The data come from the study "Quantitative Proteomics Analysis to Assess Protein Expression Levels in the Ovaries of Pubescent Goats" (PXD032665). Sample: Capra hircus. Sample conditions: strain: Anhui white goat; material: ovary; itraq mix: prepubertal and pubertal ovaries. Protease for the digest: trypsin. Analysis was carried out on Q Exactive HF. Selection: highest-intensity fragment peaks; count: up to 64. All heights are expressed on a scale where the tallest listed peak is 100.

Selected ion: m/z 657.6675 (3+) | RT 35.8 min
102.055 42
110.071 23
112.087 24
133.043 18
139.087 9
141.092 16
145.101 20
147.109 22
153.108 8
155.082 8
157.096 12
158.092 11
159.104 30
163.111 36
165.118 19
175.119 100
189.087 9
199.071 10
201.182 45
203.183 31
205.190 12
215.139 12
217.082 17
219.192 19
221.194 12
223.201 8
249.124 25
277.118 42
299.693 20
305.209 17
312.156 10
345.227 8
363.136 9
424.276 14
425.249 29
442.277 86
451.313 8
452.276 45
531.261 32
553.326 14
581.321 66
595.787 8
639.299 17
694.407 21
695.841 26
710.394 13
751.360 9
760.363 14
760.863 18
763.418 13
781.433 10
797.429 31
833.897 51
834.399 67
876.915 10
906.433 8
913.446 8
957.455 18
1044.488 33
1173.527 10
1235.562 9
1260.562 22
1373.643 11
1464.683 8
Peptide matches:
1. (+304.21)-FELSESC(+57.02)SERPGLR, 99%
Modified residues: an iTRAQ 8-plex tag on the N-terminus and carbamidomethylation on C7; Formula: C76[13C]7H135N24[15N]O28S; Precursor mass error: -1.4 ppm; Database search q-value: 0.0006; Species: Capra hircus
What each peak is: 175.119 (y1), 442.277 (y4), 581.321 (b2), 452.276 (b1), 102.055 (imm(E)), 1044.488 (y9-NH3), 531.261 (y9^2+), 797.429 (y7-NH3), 425.249 (y4-NH3), 695.841 (y12^2+), 112.087 (imm(R-NH3)), 1260.562 (y11-NH3), 694.407 (b3), 299.693 (y5^2+), 760.863 (y13^2+ iso1), 957.455 (y8-NH3), 133.043 (imm(C(cam))), 217.082 (int(SE)), 639.299 (y11^2+), 760.363 (y13^2+), 553.326 (a2), 710.394 (y6-NH3), 158.092 (y1-NH3), 199.071 (int(SE-H2O)), 1173.527 (y10-NH3), 781.433 (b4), 189.087 (int(SE-CO)), 751.360 (y13-H2O^2+), 595.787 (y10^2+), 155.082 (int(PG)), 345.227 (y3)